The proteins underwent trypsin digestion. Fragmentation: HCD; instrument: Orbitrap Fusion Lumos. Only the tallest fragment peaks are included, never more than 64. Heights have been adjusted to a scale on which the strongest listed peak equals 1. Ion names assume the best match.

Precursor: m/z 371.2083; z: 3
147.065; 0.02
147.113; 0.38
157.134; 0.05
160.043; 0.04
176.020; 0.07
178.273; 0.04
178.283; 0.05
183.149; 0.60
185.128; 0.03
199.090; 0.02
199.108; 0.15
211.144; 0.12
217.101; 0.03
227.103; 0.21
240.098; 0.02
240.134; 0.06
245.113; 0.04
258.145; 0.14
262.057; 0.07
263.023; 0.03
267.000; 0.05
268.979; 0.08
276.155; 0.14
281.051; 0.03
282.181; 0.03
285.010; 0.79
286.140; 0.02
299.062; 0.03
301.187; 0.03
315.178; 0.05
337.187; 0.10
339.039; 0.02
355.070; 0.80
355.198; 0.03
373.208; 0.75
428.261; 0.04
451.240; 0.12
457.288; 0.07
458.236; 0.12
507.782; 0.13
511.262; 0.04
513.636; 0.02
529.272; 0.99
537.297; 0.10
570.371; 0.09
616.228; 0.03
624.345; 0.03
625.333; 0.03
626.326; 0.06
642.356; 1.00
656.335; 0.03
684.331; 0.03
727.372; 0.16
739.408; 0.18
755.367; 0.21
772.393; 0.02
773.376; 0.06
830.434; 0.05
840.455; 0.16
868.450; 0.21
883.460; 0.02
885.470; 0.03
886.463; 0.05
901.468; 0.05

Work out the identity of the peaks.
147.113 -> y1 | 276.155 -> y2 | 373.208 -> y3 | 830.434 -> y7 | 901.468 -> y8 | 451.240 -> y8(2+) | 507.782 -> y9(2+) | 211.144 -> b2 | 282.181 -> b3 | 739.408 -> b7 | 258.145 -> y2-H2O | 355.198 -> y3-H2O | 883.460 -> y8-H2O | 183.149 -> a2 | 315.178 -> int ASR | 428.261 -> int LASR | 458.236 -> int SRVD

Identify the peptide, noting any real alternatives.
PLASRVDPEK
Confidence in the match: 0.99
Next best: n/a

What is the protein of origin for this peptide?
AT-rich interactive domain-containing protein 5B (ARID5B, Q14865, Homo sapiens), residues 507 to 516.